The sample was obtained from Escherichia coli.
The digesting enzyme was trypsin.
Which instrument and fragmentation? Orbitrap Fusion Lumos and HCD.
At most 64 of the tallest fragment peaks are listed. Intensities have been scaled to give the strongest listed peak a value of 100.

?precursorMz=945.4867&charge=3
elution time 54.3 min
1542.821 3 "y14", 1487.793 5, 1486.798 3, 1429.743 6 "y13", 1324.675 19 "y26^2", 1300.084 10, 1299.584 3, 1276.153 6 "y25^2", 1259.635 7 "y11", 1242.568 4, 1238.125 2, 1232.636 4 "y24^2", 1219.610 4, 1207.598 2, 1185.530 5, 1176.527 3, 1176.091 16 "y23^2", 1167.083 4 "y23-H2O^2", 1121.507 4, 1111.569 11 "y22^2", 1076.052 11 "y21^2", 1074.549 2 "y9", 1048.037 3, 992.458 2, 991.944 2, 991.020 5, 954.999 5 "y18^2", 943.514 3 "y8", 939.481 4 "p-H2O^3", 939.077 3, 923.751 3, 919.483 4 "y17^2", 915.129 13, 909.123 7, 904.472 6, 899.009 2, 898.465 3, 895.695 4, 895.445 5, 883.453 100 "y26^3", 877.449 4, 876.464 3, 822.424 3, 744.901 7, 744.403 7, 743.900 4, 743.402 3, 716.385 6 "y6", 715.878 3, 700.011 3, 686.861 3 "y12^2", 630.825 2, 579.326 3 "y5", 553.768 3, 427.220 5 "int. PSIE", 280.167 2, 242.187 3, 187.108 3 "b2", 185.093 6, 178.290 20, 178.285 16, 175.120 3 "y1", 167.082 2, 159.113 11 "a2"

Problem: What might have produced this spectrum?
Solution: SVPSIEAGNAASHAIGLGQMNLHGYLAR (prob. 99%)